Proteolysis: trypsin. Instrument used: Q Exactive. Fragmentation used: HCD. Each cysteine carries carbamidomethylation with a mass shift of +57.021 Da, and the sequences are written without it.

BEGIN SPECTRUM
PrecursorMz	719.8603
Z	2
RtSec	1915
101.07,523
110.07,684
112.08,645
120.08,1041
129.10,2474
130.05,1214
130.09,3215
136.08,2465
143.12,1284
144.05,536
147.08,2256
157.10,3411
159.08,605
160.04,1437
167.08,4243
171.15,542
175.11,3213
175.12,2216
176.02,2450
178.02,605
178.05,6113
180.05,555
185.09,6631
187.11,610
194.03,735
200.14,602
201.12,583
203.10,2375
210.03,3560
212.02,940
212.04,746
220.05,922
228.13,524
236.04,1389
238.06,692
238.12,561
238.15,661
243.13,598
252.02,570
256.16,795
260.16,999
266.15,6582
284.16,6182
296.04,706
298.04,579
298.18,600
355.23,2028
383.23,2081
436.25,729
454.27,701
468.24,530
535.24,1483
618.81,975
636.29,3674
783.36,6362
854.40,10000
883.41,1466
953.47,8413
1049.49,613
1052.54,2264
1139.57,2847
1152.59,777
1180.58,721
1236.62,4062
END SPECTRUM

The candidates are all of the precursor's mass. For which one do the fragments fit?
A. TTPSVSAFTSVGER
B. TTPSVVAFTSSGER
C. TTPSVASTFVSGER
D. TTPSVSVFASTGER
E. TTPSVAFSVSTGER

B, peptide TTPSVVAFTSSGER. The b and y ion matches total 7 for A, 11 for B, 7 for C, 7 for D and 7 for E.

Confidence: 99%
Labelled peaks: F immonium = 120.08, a2 = 175.11, y1 = 175.12, b2-H2O = 185.09, int. SV = 187.11, b2 = 203.10, int. PSV-H2O = 266.15, int. PSV = 284.16, int. PSVV = 383.23, int. PSVVA = 454.27, b5-H2O = 468.24, y5 = 535.24, y12++ = 618.81, y6 = 636.29, y7 = 783.36, y8 = 854.40, y9 = 953.47, y10 = 1052.54, y11 = 1139.57, y12 = 1236.62